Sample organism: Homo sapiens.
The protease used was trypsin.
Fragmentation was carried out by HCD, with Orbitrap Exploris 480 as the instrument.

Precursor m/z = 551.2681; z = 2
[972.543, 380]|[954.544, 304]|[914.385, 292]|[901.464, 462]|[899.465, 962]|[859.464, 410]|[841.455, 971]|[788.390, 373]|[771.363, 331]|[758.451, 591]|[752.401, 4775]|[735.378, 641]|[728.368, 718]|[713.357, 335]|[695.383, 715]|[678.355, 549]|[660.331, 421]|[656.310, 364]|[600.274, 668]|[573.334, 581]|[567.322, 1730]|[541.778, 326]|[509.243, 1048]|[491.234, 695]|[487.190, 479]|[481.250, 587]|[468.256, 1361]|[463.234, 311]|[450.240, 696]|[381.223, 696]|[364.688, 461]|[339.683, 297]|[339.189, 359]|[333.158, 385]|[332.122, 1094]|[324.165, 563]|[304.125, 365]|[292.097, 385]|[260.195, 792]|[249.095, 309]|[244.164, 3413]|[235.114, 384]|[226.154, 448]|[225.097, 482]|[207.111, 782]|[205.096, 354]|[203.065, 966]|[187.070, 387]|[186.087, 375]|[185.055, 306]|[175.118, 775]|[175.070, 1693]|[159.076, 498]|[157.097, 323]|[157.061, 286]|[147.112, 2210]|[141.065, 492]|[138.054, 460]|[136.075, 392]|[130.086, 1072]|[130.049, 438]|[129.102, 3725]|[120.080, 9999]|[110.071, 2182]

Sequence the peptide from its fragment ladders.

A neutral mass of 1100.522 Da follows from the precursor at m/z 551.2681 with charge 2+.

For the y series, read from the C-terminus and start from water plus a proton (19.018):
y1 147.112: +128.094 = K
y2 244.164: +97.052 = P
y3 381.223: +137.059 = H
y4 468.256: +87.033 = S
y5 567.322: +99.066 = V
y6 695.383: +128.061 = Q
y7 752.401: +57.018 = G
y8 899.465: +147.064 = F
Interval from the last y ion to the full peptide (MH+): 202.06 = a mass that would fit A + M, or D + S

What the steps support is <gap 202.06>FGQVSHPK; they leave the rest open.

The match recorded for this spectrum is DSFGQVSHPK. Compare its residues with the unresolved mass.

The gap of 202.06 is DS, calculated 202.059.
Total: 1100.525 Da calculated, 1100.522 Da from the precursor.

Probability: 99%
Fragment assignments: 147.112 y1; 244.164 y2; 381.223 y3; 468.256 y4; 567.322 y5; 695.383 y6; 752.401 y7; 899.465 y8; 450.240 y8 2+; 203.065 b2; 129.102 y1-H2O; 130.086 y1-NH3; 226.154 y2-H2O; 678.355 y6-NH3; 339.189 y6-H2O 2+; 339.683 y6-NH3 2+; 735.378 y7-NH3; 185.055 b2-H2O; 332.122 b3-H2O; 175.070 a2; 186.087 int GQ; 205.096 int FG; 225.097 int SH; 324.165 int VSH; 110.071 imm. H; 120.080 imm. F